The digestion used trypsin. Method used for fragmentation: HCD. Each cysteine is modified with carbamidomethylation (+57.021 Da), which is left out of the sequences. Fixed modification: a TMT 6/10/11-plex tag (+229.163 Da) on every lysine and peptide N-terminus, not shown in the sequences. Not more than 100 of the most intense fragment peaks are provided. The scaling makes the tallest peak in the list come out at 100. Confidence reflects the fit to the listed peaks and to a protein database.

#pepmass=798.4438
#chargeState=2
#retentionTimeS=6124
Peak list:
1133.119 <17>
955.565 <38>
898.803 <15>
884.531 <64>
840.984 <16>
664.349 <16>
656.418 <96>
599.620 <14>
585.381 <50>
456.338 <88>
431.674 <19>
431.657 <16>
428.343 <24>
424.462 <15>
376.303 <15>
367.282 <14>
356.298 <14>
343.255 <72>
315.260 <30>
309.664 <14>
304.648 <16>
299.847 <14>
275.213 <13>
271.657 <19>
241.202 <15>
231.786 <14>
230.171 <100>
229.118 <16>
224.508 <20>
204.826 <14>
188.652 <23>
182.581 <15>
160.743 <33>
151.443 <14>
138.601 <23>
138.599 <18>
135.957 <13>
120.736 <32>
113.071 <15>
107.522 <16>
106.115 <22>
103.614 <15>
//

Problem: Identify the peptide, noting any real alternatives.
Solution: IIEAIDAISSTAY
Assignment confidence: 0.95
Next best: nothing close

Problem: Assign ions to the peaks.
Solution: 229.12: internal-ID; 230.17: intact tag; 315.26: a1; 343.26: b1; 428.34: a2; 456.34: b2; 585.38: b3; 656.42: b4; 884.53: b6; 955.57: b7

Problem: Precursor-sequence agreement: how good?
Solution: The expected m/z is 798.4401, making the error +4.6 ppm.

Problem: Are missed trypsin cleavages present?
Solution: No, none.

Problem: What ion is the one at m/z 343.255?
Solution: The ion b1 accounts for m/z 343.255: the first residue (I), charge 1+.